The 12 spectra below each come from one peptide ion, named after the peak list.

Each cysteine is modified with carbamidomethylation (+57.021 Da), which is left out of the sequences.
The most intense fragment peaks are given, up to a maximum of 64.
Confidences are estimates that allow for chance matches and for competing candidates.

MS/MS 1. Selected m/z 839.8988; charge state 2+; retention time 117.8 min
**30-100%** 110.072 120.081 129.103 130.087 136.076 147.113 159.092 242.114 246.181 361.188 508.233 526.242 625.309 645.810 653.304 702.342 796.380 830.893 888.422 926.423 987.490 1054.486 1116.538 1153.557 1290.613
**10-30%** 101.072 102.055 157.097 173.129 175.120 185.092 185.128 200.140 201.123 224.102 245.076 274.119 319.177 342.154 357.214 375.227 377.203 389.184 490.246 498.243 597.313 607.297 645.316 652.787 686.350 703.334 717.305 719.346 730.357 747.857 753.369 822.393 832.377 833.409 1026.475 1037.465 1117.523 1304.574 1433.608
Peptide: SPGFHVQSWYDEVK
ID confidence: firm
Precursor error: +2.6 ppm
Source protein: Cysteine-rich secretory protein LCCL domain-containing 2 (CRISPLD2, Q9H0B8)
Organism: Homo sapiens
Peak identities:
- y1, 147.113
- y2, 246.181
- y3, 375.227
- y4, 490.246
- y7, 926.423
- y8, 1054.486
- y9, 1153.557
- y10, 1290.613
- y10^2, 645.810
- y11^2, 719.346
- y12^2, 747.857
- y13^2, 796.380
- b2, 185.092
- b3, 242.114
- b4, 389.184
- b5, 526.242
- b6, 625.309
- b7, 753.369
- b9, 1026.475
- b11, 1304.574
- b11^2, 652.787
- b12, 1433.608
- b12^2, 717.305
- y1-H2O, 129.103
- y1-NH3, 130.087
- y3-H2O, 357.214
- y8-NH3, 1037.465
- b3-H2O, 224.102
- b5-H2O, 508.233
- b6-H2O, 607.297
- b8-H2O, 822.393
- a2, 157.097
- a4, 361.188
- a5, 498.243
- a6, 597.313
- prec-H2O^2, 830.893
- internal-DE, 245.076
- internal-SW, 274.119
- internal-GFH, 342.154
- imm Q, 101.072
- imm E, 102.055
- imm H, 110.072
- imm F, 120.081
- imm Y, 136.076
- imm W, 159.092

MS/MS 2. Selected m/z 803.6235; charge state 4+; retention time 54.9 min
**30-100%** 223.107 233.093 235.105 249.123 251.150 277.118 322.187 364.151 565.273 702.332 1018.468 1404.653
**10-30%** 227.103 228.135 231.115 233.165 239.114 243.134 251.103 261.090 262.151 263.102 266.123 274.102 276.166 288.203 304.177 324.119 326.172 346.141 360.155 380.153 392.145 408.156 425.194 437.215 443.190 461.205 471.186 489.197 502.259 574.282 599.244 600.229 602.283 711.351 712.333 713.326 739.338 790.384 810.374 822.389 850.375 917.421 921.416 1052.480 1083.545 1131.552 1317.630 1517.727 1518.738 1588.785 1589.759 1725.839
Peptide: YSFEMVQPDFELHAISGEITNTHQFDR
ID confidence: good
Precursor error: -2.1 ppm
Source protein: Protocadherin Fat 4 (FAT4, Q6V0I7)
Organism: Homo sapiens
Peak identities:
- y3, 437.215
- y4, 565.273
- y5, 702.332
- y7, 917.421
- y8, 1018.468
- y9, 1131.552
- y11, 1317.630
- y12, 1404.653
- y13, 1517.727
- y14, 1588.785
- y15, 1725.839
- b2, 251.103
- b2-H2O, 233.093
- a2, 223.107
- internal-SGE, 274.102
- internal-LHA, 322.187
- internal-SFE-H2O, 346.141
- internal-PDF, 360.155
- internal-SFE, 364.151
- internal-DFE, 392.145
- internal-FEM, 408.156
- internal-PDFE, 489.197
- internal-PDFEL, 602.283
- internal-PDFELH, 739.338
- y13 isotope, 1518.738

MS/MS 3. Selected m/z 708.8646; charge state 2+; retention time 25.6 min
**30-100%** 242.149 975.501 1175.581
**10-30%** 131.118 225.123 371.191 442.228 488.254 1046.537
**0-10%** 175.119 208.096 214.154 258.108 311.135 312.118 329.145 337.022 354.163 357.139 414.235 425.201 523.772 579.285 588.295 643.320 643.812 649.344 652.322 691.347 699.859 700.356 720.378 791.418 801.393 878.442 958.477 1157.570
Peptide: LQEAPSAASQMKR
ID confidence: firm
Precursor error: -3.1 ppm
Source protein: Protein PRRC2B (PRRC2B, Q5JSZ5)
Organism: Homo sapiens
Peak identities:
- y1, 175.119
- y5, 649.344
- y6, 720.378
- y7, 791.418
- y8, 878.442
- y9, 975.501
- y9^2, 488.254
- y10, 1046.537
- y10^2, 523.772
- y11, 1175.581
- y11^2, 588.295
- y12^2, 652.322
- b2, 242.149
- b3, 371.191
- b4, 442.228
- y9-NH3, 958.477
- y11-H2O, 1157.570
- y11-H2O^2, 579.285
- y12-H2O^2, 643.320
- y12-NH3^2, 643.812
- b2-NH3, 225.123
- b3-NH3, 354.163
- b4-NH3, 425.201
- a2, 214.154
- a4, 414.235
- prec-H2O^2, 699.859
- prec-NH3^2, 700.356
- internal-QE, 258.108
- internal-QEA-H2O, 311.135
- internal-QEA, 329.145

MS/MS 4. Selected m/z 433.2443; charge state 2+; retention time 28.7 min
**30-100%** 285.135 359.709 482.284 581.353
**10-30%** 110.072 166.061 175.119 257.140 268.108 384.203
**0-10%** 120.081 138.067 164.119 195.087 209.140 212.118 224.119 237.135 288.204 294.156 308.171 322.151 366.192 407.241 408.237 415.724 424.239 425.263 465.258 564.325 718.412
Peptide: FHVGHLR
ID confidence: firm
Precursor error: +2.5 ppm
Source protein: Probable arginine--tRNA ligase, mitochondrial (RARS2, Q5T160)
Organism: Homo sapiens
Peak identities:
- y1, 175.119
- y2, 288.204
- y3, 425.263
- y4, 482.284
- y5, 581.353
- y6, 718.412
- y6^2, 359.709
- b2, 285.135
- b3, 384.203
- y3-NH3, 408.237
- y4-NH3, 465.258
- y5-NH3, 564.325
- b3-H2O, 366.192
- a2, 257.140
- prec-H2O^2, 424.239
- internal-GH, 195.087
- internal-HV-CO, 209.140
- internal-HV, 237.135
- internal-HVG, 294.156
- internal-GHL, 308.171
- internal-VGHL, 407.241
- imm H, 110.072
- imm F, 120.081

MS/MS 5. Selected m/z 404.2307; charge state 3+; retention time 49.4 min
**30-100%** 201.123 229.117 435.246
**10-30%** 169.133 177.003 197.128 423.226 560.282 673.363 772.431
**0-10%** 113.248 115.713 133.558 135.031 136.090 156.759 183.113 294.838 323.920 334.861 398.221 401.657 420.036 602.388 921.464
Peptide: N(+0.98)LLPVLHFEK
ID confidence: firm
Precursor error: -4.5 ppm
Source protein: F-box only protein 5 (FBXO5, Q9UKT4)
Organism: Homo sapiens
Peak identities:
- y3, 423.226
- y4, 560.282
- y5, 673.363
- y6, 772.431
- y7^2, 435.246
- b2, 229.117
- a2, 201.123
- internal-PV-CO, 169.133
- internal-PV, 197.128

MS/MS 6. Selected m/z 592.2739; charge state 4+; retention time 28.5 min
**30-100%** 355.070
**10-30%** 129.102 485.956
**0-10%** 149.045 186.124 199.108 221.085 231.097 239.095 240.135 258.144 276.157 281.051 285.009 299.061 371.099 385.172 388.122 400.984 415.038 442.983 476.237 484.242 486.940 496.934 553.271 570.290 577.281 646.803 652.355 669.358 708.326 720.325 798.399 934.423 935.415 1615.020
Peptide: GKPTGEVEEM(+15.99)TEKPEMTAEEK
ID confidence: firm
Precursor error: -0.0 ppm
Source protein: Cilia- and flagella-associated protein 36 (CFAP36, Q96G28)
Organism: Homo sapiens
Peak identities:
- y2, 276.157
- y4, 476.237
- y5, 577.281
- y6, 708.326
- y8, 934.423
- y11^2, 646.803
- y12^2, 720.325
- b2, 186.124
- b6, 570.290
- b7, 669.358
- b8, 798.399
- y1-H2O, 129.102
- y2-H2O, 258.144
- b6-NH3, 553.271

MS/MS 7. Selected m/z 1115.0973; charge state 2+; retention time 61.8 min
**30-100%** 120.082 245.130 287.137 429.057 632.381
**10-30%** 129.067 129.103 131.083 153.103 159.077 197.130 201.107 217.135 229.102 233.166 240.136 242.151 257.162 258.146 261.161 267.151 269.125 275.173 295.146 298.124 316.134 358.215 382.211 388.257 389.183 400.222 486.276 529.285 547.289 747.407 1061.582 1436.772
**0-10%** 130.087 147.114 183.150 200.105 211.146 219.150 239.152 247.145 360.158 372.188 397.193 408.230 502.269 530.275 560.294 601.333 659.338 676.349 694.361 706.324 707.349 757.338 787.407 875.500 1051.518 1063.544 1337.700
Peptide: SAQLFFVVFEWKDPFIQK
ID confidence: firm
Precursor error: +5.8 ppm
Source protein: Proton-activated chloride channel (PACC1, Q9H813)
Organism: Homo sapiens
Peak identities:
- y1, 147.114
- y2, 275.173
- y3, 388.257
- y5, 632.381
- y6, 747.407
- y7, 875.500
- y8, 1061.582
- y10, 1337.700
- y11, 1436.772
- b2, 159.077
- b3, 287.137
- b4, 400.222
- b5, 547.289
- b6, 694.361
- y1-H2O, 129.103
- y1-NH3, 130.087
- y2-H2O, 257.162
- y2-NH3, 258.146
- b3-H2O, 269.125
- b4-H2O, 382.211
- b5-H2O, 529.285
- b6-H2O, 676.349
- a2, 131.083
- internal-AQ, 200.105
- internal-PF-CO, 217.135
- internal-FV-CO, 219.150
- internal-LF-CO, 233.166
- internal-QL, 242.151
- internal-PF, 245.130
- internal-FV, 247.145
- internal-LF, 261.161
- internal-FF-CO, 267.151
- internal-FF, 295.146
- internal-PFI, 358.215
- internal-DPF, 360.158
- internal-LFF, 408.230
- internal-PFIQ, 486.276
- imm F, 120.082

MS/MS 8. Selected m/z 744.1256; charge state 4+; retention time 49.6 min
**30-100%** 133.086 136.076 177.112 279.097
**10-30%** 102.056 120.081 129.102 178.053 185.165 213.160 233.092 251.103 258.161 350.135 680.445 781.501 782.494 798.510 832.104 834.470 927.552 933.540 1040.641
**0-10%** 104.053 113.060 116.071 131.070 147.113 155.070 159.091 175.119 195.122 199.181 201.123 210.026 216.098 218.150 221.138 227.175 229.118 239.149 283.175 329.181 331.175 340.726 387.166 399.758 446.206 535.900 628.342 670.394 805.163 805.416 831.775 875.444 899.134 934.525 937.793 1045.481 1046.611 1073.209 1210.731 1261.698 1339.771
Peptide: YDAMALGNHEFDNGVEGLIEPLLKEAK
ID confidence: good
Precursor error: +4.8 ppm
Source protein: 5'-nucleotidase (NT5E, P21589)
Organism: Homo sapiens
Peak identities:
- y1, 147.113
- y2, 218.150
- y7, 798.510
- y7^2, 399.758
- y8, 927.552
- y9, 1040.641
- y11, 1210.731
- y12, 1339.771
- y12^2, 670.394
- y23^3, 831.775
- y24^3, 875.444
- y25^3, 899.134
- b2, 279.097
- b3, 350.135
- y1-H2O, 129.102
- y2-NH3, 201.123
- y3-H2O, 329.181
- a2, 251.103
- imm E, 102.056
- imm M, 104.053
- imm F, 120.081
- imm Y, 136.076
- y23^3 isotope, 832.104

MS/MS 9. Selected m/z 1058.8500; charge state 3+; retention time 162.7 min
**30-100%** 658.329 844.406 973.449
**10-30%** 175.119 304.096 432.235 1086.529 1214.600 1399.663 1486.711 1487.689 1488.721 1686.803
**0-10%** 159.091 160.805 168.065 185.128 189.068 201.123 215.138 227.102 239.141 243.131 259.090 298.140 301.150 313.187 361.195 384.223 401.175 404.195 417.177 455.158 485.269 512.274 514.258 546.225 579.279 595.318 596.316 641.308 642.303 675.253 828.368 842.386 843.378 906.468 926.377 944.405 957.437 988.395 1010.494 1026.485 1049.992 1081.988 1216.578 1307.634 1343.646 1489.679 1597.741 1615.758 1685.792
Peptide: GMDLEETSVLTQALAQSGQQLEWPEAWR isolated at M+1
ID confidence: good
Source protein: Thymidine phosphorylase (TYMP, P19971)
Organism: Homo sapiens
Peak identities:
- y1, 175.119
- y2, 361.195
- y3, 432.235
- y5, 658.329
- y6, 844.406
- y7, 973.449
- y8, 1086.529
- y9, 1214.600
- y11, 1399.663
- y12, 1486.711
- y14, 1685.792
- b2, 189.068
- b3, 304.096
- b4, 417.177
- b5, 546.225
- b6, 675.253
- b14, 1488.721
- y5-NH3, 641.308
- y13-NH3, 1597.741
- b9-H2O, 944.405
- internal-AL, 185.128
- internal-LT, 215.138
- internal-PE, 227.102
- internal-LE, 243.131
- internal-EE, 259.090
- internal-PEA, 298.140
- internal-TQA, 301.150
- internal-QAL, 313.187
- internal-QALA, 384.223
- internal-QSGQ, 401.175
- imm W, 159.091
- y14 isotope, 1686.803

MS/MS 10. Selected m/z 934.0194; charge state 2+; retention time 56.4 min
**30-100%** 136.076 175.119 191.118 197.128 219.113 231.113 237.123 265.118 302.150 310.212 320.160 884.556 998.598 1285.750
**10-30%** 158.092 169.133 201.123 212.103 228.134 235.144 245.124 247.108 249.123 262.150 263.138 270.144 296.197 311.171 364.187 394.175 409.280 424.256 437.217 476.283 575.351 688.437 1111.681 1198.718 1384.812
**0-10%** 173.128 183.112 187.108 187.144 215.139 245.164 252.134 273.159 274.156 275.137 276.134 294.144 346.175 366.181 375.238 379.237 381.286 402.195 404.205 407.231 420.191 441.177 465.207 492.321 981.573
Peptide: AFTYVSSLNPVIVTLSR
ID confidence: firm
Precursor error: -0.5 ppm
Source protein: Fibrocystin (PKHD1, P08F94)
Organism: Homo sapiens
Peak identities:
- y1, 175.119
- y2, 262.150
- y3, 375.238
- y4, 476.283
- y5, 575.351
- y6, 688.437
- y8, 884.556
- y9, 998.598
- y10, 1111.681
- y11, 1198.718
- y12, 1285.750
- y13, 1384.812
- b2, 219.113
- b3, 320.160
- y1-NH3, 158.092
- y2-NH3, 245.124
- y9-NH3, 981.573
- b3-H2O, 302.150
- a2, 191.118
- internal-PV-CO, 169.133
- internal-SL-CO, 173.128
- internal-SL-H2O, 183.112
- internal-VS, 187.108
- internal-TL-CO, 187.144
- internal-PV, 197.128
- internal-SL, 201.123
- internal-NP, 212.103
- internal-TL, 215.139
- internal-LN, 228.134
- internal-FT-H2O, 231.113
- internal-YV-CO, 235.144
- internal-TY-CO, 237.123
- internal-TY-H2O, 247.108
- internal-FT, 249.123
- internal-YV, 263.138
- internal-TY, 265.118
- internal-PVI, 310.212
- internal-NPV, 311.171
- internal-TYV-H2O, 346.175
- internal-TYV, 364.187
- internal-SSLN, 402.195
- internal-PVIV, 409.280
- internal-LNPV, 424.256
- imm Y, 136.076

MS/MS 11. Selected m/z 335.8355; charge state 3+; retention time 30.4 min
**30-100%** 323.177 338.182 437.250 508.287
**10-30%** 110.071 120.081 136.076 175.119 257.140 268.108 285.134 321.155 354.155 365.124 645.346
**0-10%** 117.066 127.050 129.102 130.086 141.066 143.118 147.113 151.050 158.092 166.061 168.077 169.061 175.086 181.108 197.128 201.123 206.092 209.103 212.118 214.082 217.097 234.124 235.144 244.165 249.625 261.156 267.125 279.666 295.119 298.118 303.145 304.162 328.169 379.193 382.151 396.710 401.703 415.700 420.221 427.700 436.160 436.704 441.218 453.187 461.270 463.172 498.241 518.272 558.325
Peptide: (+42.01)-GNFHAVYR
ID confidence: firm
Precursor error: +1.8 ppm
Source protein: Protein S100-A8 (S100A8, P05109)
Organism: Homo sapiens
Peak identities:
- y1, 175.119
- y2, 338.182
- y3, 437.250
- y4, 508.287
- y5, 645.346
- y5^2, 323.177
- y6^2, 396.710
- b2, 214.082
- y1-NH3, 158.092
- y2-NH3, 321.155
- y3-NH3, 420.221
- internal-HA-CO, 181.108
- internal-HA, 209.103
- internal-FH-CO, 257.140
- internal-FH, 285.134
- imm H, 110.071
- imm F, 120.081
- imm Y, 136.076

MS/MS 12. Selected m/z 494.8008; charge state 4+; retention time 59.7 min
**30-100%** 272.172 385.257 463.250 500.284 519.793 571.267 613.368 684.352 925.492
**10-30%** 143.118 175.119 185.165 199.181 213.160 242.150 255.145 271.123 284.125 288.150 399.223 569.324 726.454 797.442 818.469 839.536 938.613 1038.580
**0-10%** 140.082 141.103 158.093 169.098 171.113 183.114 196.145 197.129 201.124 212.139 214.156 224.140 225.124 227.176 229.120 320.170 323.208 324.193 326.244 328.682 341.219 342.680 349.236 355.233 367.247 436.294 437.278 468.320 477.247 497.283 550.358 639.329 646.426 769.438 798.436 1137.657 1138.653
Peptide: MRPADLLQLVLLLDLPR
ID confidence: firm
Precursor error: +4.5 ppm
Source protein: Thyrotropin receptor (TSHR, P16473)
Organism: Homo sapiens
Peak identities:
- y1, 175.119
- y2, 272.172
- y3, 385.257
- y4, 500.284
- y5, 613.368
- y6, 726.454
- y7, 839.536
- y8, 938.613
- b2, 288.150
- b5, 571.267
- b6, 684.352
- b6^2, 342.680
- b7, 797.442
- b7^2, 399.223
- b8, 925.492
- b8^2, 463.250
- b9, 1038.580
- b9^2, 519.793
- b10, 1137.657
- b10^2, 569.324
- y1-NH3, 158.093
- y2-NH3, 255.145
- y3-H2O, 367.247
- b2-NH3, 271.123
- a7, 769.438
- internal-PA-CO, 141.103
- internal-PA, 169.098
- internal-LV-CO, 185.165
- internal-LL-CO, 199.181
- internal-DL-CO, 201.124
- internal-LV, 213.160
- internal-LQ-CO, 214.156
- internal-LL, 227.176
- internal-DL, 229.120
- internal-LQ, 242.150
- internal-PAD, 284.125
- internal-LVL, 326.244
- internal-QLV, 341.219
- internal-LLQ, 355.233
- internal-LLQL, 468.320
- b10 isotope, 1138.653

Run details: The sample was prepared from Homo sapiens. Digestion of the proteins employed trypsin. Fragmentation was carried out by HCD.